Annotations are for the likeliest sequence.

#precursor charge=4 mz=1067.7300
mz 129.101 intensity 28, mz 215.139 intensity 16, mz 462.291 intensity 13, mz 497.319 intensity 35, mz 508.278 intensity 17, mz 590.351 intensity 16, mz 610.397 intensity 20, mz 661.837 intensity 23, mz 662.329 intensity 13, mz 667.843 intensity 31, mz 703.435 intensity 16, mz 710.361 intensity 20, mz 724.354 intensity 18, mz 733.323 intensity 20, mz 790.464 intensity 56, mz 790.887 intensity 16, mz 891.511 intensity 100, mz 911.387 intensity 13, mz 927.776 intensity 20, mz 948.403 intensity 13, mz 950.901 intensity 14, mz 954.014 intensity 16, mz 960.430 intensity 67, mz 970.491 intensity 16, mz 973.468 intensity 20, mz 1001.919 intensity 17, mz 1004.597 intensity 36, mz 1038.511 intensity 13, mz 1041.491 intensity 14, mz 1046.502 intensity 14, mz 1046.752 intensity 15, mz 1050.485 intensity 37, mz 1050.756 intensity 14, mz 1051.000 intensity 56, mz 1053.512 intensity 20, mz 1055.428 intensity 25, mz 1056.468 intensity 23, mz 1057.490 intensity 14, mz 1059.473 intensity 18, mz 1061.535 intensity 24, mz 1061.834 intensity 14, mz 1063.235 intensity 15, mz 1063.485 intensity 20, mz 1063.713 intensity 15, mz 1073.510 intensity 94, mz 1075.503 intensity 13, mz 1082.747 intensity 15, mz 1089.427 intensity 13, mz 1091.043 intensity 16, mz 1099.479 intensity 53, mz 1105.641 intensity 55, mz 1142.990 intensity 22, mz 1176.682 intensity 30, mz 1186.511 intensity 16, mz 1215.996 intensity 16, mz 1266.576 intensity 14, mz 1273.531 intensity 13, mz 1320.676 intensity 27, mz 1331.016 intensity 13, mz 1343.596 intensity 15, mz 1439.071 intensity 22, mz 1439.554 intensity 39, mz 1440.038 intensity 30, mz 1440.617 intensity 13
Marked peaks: y4 at 462.291, y5 at 590.351, y6 at 703.435, y7 at 790.464, y8 at 891.511, y9 at 1004.597, y10 at 1105.641, y11 at 1176.682, b23^2 at 1215.996, b25^2 at 1331.016, y1-H2O at 129.101
Peptide call: SSGDNSGSDGKNDDDVNRNGFYEDDSESQATLTSLQTTLK
Estimated confidence: highly likely, 90%
Modifications: none; Molecular formula: C171H267N51O77; Share of listed intensity explained: 24%; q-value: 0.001; Source protein: Transcription factor PDR1 (PDR1, P12383); Organism: Saccharomyces cerevisiae; Order taken from the database: S1-E23, S26-Q29, T37-K40

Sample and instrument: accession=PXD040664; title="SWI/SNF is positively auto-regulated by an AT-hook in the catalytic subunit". Material from Saccharomyces cerevisiae was analysed. Recorded for this sample: material: purified SWI/SNF complex bound to nucleosomes; treatment: BS3 crosslinking; dose: 115 uM BS3; time: 2 h crosslinking. Digestion protease: trypsin. Data were collected with HCD fragmentation on LTQ Orbitrap Elite.